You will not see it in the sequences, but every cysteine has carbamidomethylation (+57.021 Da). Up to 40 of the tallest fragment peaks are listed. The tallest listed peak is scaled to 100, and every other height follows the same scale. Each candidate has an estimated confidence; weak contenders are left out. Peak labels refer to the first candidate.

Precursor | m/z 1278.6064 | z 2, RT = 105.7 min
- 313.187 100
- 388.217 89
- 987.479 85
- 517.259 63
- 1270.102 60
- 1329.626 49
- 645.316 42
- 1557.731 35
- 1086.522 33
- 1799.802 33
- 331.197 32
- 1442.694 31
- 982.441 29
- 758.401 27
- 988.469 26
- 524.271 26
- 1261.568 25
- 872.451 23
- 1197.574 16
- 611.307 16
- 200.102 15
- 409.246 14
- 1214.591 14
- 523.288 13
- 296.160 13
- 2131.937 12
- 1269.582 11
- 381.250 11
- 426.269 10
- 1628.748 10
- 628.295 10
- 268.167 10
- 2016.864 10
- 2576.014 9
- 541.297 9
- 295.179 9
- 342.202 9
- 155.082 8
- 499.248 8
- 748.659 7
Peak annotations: b3 (313.187); y4 (388.217); y9 (987.479); y5 (517.259); precursor-NH3 2+ (1270.102); y12 (1329.626); y6 (645.316); y14 (1557.731); y10 (1086.522); y3 (331.197); y13 (1442.694); b10-NH3 (982.441); y7 (758.401); b5-NH3 (524.271); y8 (872.451); y11-NH3 (1197.574); b6-NH3 (611.307); b2 (200.102); b4-NH3 (409.246); y11 (1214.591); b5-H2O (523.288); b3-NH3 (296.160); precursor-H2O 2+ (1269.582); b4 (426.269); y15 (1628.748); y6-NH3 (628.295); b5 (541.297); b3-H2O (295.179); int LLD (342.202); int GP (155.082); y5-H2O (499.248)
Best hit: QALLDSEGNADIDQVDNLQEGPSK
Probability: 0.99
PTMs: none
Molecular formula: C105H170N30O44
Theoretical neutral mass: 2555.1987 Da
Precursor mass error: -0.2 ppm
Explained intensity: 86%
Backbone bonds with an ion: 17 of 23
Taxon: Homo sapiens
Precursor neutral mass: 2555.198 Da

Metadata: Species: Homo sapiens. Protease for the digest: trypsin. Fragmented by HCD.